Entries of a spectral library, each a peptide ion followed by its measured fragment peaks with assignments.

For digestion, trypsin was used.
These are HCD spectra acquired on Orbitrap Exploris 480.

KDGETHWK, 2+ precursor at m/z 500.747
(110.071 6) = immonium H
(129.102 69) = y1-H2O
(130.086 8) = y1-NH3
(131.118 7)
(147.113 21) = y1
(159.092 29) = immonium W
(197.129 7)
(203.066 12)
(226.119 6) = b2-H2O
(242.150 21)
(244.129 8) = b2
(260.196 9)
(333.192 28) = y2
(349.199 16)
(349.699 39)
(358.218 9)
(425.181 7) = int. GETH
(427.693 6) = b7^2
(436.698 8) = y7^2
(470.250 9) = y3
(483.227 9)
(491.742 18) = precursor-H2O^2
(492.234 44) = precursor-NH3^2
(540.202 13)
(557.304 38)
(571.299 10) = y4
(600.334 11)
(601.339 17)
(611.255 7)
(640.307 7) = a6
(650.286 8) = b6-H2O
(651.272 7) = b6-NH3
(668.300 44) = b6
(697.388 24)
(698.396 59)
(726.284 13)
(757.363 41) = y6
(759.365 22)
(854.374 22) = b7
(872.390 100) = y7
Confidence: confident

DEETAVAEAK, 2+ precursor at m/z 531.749
(129.102 20) = y1-H2O
(156.077 18)
(157.134 13)
(171.113 15)
(185.165 100)
(187.072 87)
(213.088 13)
(213.160 73)
(215.139 15)
(217.082 57) = a2
(218.150 16) = y2
(245.078 57) = b2
(245.114 69)
(270.182 18)
(300.155 12) = int. VAE
(302.098 15)
(316.151 17)
(317.154 24)
(320.109 56)
(330.132 13)
(371.233 17)
(399.226 32)
(418.230 26) = y4
(426.734 23)
(430.173 13)
(433.193 31)
(475.257 23)
(481.241 56)
(514.254 28)
(517.299 23) = y5
(522.762 13)
(588.337 30) = y6
(602.329 19)
(633.320 15)
(689.384 48) = y7
(749.395 20)
(761.422 14)
(800.414 15) = y8-H2O
(818.425 41) = y8
(864.423 30)
Confidence: probable